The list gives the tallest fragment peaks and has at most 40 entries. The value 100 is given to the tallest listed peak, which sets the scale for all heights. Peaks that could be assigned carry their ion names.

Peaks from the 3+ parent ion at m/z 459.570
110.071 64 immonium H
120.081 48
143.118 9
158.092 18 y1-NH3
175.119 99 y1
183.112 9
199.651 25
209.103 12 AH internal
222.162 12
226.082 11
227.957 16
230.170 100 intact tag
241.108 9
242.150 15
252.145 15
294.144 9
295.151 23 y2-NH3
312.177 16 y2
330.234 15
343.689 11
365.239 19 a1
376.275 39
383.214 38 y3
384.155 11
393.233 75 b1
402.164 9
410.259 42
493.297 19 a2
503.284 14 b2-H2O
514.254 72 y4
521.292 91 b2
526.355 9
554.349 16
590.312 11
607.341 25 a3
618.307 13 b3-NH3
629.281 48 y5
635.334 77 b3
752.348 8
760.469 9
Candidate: (+229.16)-YQNLDMAHR
Confidence: 0.99
Modified residues: a TMT 6/10/11-plex tag on the N-terminus
Backbone bonds with an ion: 8 of 8
Observed mass: 1375.688 Da
Residues whose order the peaks leave open: none

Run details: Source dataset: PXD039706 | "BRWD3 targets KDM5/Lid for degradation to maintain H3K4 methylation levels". organism=Drosophila melanogaster. Experimental condition: material: embryos; time: 18-24 h after egg laying; extract: anti-HA immunoprecipitation; mixed conditions: BRWD3-HA IP and Oregon-R control IP, 3 replicates each. The digest was prepared with trypsin. Spectra were recorded on Orbitrap Fusion using HCD fragmentation.